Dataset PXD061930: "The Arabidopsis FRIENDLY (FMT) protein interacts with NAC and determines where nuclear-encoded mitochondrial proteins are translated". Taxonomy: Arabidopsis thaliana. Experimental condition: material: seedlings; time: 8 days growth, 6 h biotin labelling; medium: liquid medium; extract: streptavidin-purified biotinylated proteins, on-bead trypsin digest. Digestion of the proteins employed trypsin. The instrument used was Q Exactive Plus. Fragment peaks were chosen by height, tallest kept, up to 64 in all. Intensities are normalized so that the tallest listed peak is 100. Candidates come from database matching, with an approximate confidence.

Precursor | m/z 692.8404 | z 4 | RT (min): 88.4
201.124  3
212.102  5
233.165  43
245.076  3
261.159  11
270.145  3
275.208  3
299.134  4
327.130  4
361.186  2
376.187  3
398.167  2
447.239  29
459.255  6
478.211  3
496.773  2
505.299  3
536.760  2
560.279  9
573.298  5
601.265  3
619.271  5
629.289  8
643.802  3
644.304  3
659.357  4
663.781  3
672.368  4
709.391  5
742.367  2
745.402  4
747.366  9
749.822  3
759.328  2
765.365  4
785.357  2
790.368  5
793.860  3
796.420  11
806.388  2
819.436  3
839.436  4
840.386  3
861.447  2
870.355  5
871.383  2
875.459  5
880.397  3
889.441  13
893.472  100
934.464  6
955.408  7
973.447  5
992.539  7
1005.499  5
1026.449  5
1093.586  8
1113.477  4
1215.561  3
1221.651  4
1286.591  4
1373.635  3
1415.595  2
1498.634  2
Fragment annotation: y(2) +KK = 275.208, y(4) +TE = 505.299, y(6) +GF = 709.391, y(7) +S = 796.420, y(8) +P = 893.472, y(8)^2 = 447.239, y(9) +V = 992.539, y(9)^2 = 496.773, y(10) +T = 1093.586, y(12) +GA = 1221.651, b(2) +FL = 261.159, b(3) +D = 376.187, b(6) +EER = 790.368, b(7) +V = 889.441, b(10) +PND = 1215.561, b(11) +A = 1286.591, b(11)^2 = 643.802, b(12) +S = 1373.635, y(8)-18 = 875.459, b(15)-18^2 = 793.860, b(17)-17^2 = 880.397, a(2) = 233.165, a(7) = 861.447, internal TV = 201.124, internal PN = 212.102, internal DE = 245.076, internal PND = 327.130, internal PNDA = 398.167, internal PSGFTE = 619.271, b(11)^2 M+1 = 644.304
Putative peptide: FLDEERVPNDASSSGATVPSGFTEKK
Certainty: 99%
PTMs: none | Elemental formula: C119H186N32O44 | Monoisotopic mass: 2767.3301 Da | Error: +0.9 ppm | Bonds covered: 15 of 25 | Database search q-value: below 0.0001